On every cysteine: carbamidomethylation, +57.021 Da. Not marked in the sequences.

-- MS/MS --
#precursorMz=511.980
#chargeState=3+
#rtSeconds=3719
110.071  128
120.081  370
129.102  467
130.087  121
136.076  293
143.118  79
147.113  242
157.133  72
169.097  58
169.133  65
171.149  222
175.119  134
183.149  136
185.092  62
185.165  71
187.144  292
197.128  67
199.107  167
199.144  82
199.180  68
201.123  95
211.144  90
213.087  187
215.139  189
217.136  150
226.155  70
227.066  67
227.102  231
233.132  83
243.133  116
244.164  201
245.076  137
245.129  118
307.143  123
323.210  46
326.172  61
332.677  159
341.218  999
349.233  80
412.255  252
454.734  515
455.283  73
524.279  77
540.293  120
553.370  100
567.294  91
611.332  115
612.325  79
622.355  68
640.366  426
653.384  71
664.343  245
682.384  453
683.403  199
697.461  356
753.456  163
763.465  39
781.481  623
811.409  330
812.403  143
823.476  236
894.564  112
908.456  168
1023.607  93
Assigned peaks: y1-H2O 129.102, y1-NH3 130.087, y1 147.113, b2 226.155, y2 244.164, y3-H2O 323.210, y3 341.218, y4 412.255, internal-LEVI 455.283, b5 553.370, y6-H2O 622.355, y6 640.366, internal-PLTLEV 653.384, y7 753.456, b7-H2O 763.465, b7 781.481, b8 894.564, b9 1023.607
Possible identities: {"KPLTLEVIEVAPPK": "99%"}
PTMs: none | Formula: C72H124N16O20 | Intensity explained: 36% | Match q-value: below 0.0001 | Protein match: S-(hydroxymethyl)glutathione dehydrogenase (100118368, A0A7M7H841) | Location: 21-34 | Taxon: Nasonia vitripennis | Order taken from the database: K1-P2, L3-L5, E6-V7

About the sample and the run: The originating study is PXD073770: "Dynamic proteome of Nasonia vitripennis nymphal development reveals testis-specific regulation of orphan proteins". The biological material was derived from Nasonia vitripennis. Enzymatic digestion was performed using trypsin. Acquired on Q Exactive HF.